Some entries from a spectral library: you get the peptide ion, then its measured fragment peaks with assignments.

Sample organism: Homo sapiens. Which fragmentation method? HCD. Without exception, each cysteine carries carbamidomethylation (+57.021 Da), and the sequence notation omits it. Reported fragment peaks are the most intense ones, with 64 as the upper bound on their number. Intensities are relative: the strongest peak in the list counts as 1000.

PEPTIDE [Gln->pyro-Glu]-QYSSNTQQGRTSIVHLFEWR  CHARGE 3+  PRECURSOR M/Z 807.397
<pre>
[1533.741,479] b14
[1412.770,173]
[1358.682,150]
[1172.542,489]
[1087.587,846]
[1086.591,603]
[1085.592,177]
[1073.521,170]
[1041.489,433]
[1030.513,415] b18^2
[1030.020,194] y17^2
[1021.501,149] b18-H2O^2
[987.004,303]
[986.517,634] y7
[946.495,160]
[945.468,196]
[929.486,576] y15^2
[926.466,189]
[887.457,836] y6
[878.968,345] y14^2
[870.965,147]
[870.452,141] y14-NH3^2
[848.447,123]
[814.937,432] y13^2
[811.443,138]
[802.056,140]
[801.389,121] p-H2O^3
[795.395,129]
[772.380,159]
[765.378,118]
[757.854,101]
[750.902,353] y12^2
[750.388,1000] y5
[708.468,106]
[681.008,125]
[664.363,210]
[664.257,138] b6
[637.307,733] y4
[599.781,111]
[585.344,95]
[522.294,110]
[487.747,107]
[444.229,393] y6^2
[404.195,183]
[362.135,130] b3
[361.197,789] y2
[344.170,112] y2-NH3
[326.172,142]
[275.101,114] b2
[274.091,344]
[251.149,110] int HL
[247.107,197] a2
[234.122,131]
[227.101,637]
[216.097,111] int NT
[213.086,105]
[204.085,146]
[201.123,121] int SI
[199.107,95]
[185.091,95]
[183.149,136]
[175.118,385] y1
[173.128,157] int SI-CO
[171.112,408]
</pre>
Match probability: 0.99